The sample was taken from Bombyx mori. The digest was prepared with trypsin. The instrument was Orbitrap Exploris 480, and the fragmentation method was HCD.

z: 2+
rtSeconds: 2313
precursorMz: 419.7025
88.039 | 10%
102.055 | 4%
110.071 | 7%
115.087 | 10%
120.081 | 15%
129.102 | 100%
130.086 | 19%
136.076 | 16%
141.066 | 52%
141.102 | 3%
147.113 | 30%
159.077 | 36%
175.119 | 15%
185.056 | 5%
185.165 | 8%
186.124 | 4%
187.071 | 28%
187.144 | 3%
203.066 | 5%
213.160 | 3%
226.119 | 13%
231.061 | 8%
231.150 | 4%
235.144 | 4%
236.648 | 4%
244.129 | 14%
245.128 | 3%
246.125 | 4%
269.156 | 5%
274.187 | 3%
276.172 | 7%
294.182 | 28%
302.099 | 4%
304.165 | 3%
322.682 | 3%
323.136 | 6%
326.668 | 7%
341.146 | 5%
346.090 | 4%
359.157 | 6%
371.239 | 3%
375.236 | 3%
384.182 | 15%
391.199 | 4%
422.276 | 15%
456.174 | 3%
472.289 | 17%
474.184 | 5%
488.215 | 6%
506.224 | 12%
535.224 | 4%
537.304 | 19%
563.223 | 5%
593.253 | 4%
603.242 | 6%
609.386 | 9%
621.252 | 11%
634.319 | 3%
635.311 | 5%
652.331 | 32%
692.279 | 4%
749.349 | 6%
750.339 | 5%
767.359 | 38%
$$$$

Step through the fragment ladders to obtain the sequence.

Precursor record: m/z 419.7025 | charge 2+ | neutral mass 837.390 Da.

y ladder, starting at 19.018 for water plus a proton, read from the C-terminus:
y1 147.113: +128.095 = K
y2 294.182: +147.069 = F
y3 422.276: +128.094 = K
y4 537.304: +115.028 = D
y5 652.331: +115.027 = D
y6 767.359: +115.028 = D
Whole peptide (MH+) minus the last y ion: 71.04 = A

b series, N-terminal residue first, counted from a proton (1.007):
b? 187.071: +186.064 = a mass that would fit W, or A + D, or E + G
b? 302.099: +115.028 = D

Assigned peptide ADDDKFK, theoretical mass 837.387 Da.

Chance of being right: 99%
What each peak is:
mz,ion
147.113,y1
294.182,y2
422.276,y3
537.304,y4
269.156,y4^2
652.331,y5
326.668,y5^2
767.359,y6
384.182,y6^2
187.071,b2
302.099,b3
129.102,y1-H2O
130.086,y1-NH3
276.172,y2-H2O
634.319,y5-H2O
749.349,y6-H2O
750.339,y6-NH3
159.077,a2
203.066,int(DD-CO)
231.061,int(DD)
244.129,int(DK)
346.090,int(DDD)
359.157,int(DDK)
391.199,int(DKF)
474.184,int(DDDK)
506.224,int(DDKF)
88.039,immonium D
120.081,immonium F